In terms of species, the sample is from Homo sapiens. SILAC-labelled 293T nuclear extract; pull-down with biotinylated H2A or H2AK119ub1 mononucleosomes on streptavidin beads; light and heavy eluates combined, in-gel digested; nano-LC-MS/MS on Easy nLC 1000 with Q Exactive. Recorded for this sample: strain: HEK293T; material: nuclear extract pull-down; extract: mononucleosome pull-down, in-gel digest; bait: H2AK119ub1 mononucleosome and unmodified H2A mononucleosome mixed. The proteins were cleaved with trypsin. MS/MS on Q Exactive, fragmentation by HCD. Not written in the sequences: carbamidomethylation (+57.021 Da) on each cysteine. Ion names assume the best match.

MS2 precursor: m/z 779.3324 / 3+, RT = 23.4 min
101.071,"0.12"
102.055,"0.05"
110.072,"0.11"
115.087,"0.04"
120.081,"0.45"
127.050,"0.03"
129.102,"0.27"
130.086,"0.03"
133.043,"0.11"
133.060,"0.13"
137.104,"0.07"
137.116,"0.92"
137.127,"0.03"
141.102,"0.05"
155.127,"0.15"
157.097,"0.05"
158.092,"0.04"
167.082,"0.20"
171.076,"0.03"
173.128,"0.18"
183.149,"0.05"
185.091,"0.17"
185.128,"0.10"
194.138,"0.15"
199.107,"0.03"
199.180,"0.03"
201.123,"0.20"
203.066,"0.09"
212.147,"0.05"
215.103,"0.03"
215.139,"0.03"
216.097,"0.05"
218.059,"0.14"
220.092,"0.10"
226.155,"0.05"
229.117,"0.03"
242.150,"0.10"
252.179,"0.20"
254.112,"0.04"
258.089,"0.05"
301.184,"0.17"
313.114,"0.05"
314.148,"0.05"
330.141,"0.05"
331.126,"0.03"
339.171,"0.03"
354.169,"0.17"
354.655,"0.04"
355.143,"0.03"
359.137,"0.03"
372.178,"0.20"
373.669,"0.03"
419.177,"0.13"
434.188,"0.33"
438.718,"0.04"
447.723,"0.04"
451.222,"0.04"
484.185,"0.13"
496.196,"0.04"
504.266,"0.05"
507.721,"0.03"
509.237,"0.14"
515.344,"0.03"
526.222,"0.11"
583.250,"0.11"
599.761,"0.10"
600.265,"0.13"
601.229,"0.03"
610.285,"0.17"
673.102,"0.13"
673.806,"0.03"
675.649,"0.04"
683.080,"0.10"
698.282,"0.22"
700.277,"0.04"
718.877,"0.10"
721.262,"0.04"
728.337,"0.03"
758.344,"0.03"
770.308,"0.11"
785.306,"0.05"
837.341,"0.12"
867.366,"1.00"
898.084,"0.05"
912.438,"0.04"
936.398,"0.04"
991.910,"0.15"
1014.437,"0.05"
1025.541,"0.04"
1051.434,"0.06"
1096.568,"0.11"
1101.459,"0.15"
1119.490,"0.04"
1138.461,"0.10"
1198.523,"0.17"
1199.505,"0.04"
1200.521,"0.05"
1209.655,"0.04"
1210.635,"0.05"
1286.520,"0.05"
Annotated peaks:
mz,ion
155.127,y1
212.147,y2
372.178,y3
509.237,y4
610.285,y5
770.308,y6
867.366,y7
434.188,y7++
1014.437,y8
507.721,y8++
1101.459,y9
1198.523,y10
599.761,y10++
991.910,y17++
218.059,b2
354.169,b3
451.222,b4
354.655,b6++
837.341,b7
419.177,b7++
936.398,b8
1051.434,b9
526.222,b9++
1138.461,b10
137.116,y1-H2O
194.138,y2-H2O
133.043,a1
157.097,int SP-CO
167.082,int SP-H2O
185.091,int SP
201.123,int EV-CO
203.066,int DS
215.103,int VD
229.117,int EV
258.089,int PC
355.143,int PPC
359.137,int PCT
484.185,int PPCE
496.196,int PCTH
583.250,int PPCEV
601.229,int PCEVD
698.282,int PPCEVD
102.055,imm. E
110.072,imm. H
120.081,imm. F
600.265,y10++ isotope
Suggested sequence: CGK(+8.01)PPCEVDSPSFPCTHCGK(+8.01)
Probability: 99%
Elemental formula: C83[13C]12H146N24[15N]4O32S4
Monoisotopic mass: 2334.9825 Da
Error: -3.0 ppm
Backbone bonds with an ion: 17 of 19
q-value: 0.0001
Measured neutral mass: 2334.975 Da